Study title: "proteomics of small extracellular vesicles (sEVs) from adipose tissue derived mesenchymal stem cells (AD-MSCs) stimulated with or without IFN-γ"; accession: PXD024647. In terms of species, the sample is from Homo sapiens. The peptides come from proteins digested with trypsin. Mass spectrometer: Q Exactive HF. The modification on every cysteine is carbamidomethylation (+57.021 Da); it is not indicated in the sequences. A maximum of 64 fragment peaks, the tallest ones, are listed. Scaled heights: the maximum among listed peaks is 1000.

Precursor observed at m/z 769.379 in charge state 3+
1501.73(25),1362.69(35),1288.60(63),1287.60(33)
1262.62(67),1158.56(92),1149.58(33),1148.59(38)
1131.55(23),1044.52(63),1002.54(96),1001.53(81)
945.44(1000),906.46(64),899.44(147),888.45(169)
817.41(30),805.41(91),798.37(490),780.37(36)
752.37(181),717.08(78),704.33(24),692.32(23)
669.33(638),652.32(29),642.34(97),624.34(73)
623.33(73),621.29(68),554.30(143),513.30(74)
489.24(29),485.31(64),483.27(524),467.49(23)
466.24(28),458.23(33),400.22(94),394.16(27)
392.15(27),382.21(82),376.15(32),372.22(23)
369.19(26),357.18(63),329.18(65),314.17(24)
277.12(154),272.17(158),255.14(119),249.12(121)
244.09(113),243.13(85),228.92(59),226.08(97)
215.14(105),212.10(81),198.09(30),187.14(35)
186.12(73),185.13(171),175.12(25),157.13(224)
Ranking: {"ALGSAIEYTIENVFES[+27.9949]APNPR": 0.90}
PTMs: formylation on S16; Explained intensity: 86%; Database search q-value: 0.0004; Precursor neutral mass: 2305.115 Da
What each peak is:
a2 157.13
y1 175.12
b2 185.13
internal TI-CO 187.14
internal PN 212.10
internal TI 215.14
internal EN-H2O 226.08
internal IE 243.13
internal EN 244.09
internal FE-CO 249.12
y2-NH3 255.14
y2 272.17
internal FE 277.12
internal AIE 314.17
b4 329.18
internal IEN 357.18
y3-NH3 369.19
a5 372.22
internal EYT-H2O 376.15
b5-H2O 382.21
internal FES[+27.9949] 392.15
internal EYT 394.16
b5 400.22
internal TIEN 458.23
y4-NH3 466.24
y4 483.27
a6 485.31
b6 513.30
y5 554.30
b7-H2O 624.34
b7 642.34
y6 669.33
y12-NH3 2+ 692.32
y7-H2O 780.37
y7 798.37
b8 805.41
b9-H2O 888.45
b9 906.46
y8 945.44
b10-H2O 1001.53
b10-H2O M+1 1002.54
y9 1044.52
b11 1148.59
y10 1158.56
b12 1262.62
y11 1287.60
y13 1501.73